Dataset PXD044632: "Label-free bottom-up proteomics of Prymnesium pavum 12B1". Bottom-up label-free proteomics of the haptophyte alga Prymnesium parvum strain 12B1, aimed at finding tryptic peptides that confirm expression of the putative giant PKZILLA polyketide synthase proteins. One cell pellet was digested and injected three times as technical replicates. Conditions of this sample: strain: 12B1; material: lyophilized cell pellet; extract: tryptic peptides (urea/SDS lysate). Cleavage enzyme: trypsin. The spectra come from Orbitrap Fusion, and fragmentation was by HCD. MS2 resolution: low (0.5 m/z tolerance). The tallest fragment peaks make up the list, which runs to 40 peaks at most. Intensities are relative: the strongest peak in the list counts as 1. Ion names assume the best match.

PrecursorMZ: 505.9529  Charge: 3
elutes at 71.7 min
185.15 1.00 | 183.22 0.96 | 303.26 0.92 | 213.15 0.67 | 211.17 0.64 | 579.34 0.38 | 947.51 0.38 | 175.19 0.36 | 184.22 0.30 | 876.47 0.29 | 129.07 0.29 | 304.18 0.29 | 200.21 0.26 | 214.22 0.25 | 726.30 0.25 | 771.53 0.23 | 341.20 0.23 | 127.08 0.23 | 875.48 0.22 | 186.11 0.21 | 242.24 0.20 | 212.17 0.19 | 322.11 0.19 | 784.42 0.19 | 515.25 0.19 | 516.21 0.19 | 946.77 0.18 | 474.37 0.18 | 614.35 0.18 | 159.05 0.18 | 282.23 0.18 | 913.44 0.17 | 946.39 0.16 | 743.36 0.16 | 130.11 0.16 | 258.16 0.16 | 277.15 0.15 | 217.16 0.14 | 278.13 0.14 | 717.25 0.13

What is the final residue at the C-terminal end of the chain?
The residue is arginine (R).

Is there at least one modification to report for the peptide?
Negative.

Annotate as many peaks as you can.
y1+ +R at 175.19, y2+ +K at 303.26, y4+ +PD at 515.25, y4++ at 258.16, y8+ at 875.48, y9+ +A at 946.39, b2+ +VL at 213.15, a2+ at 185.15

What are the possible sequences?
VLFPLAGTTTPDKR
How sure: 99%
Competing matches: none in contention

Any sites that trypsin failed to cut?
Yes, 1; the enzyme did not cut after K13.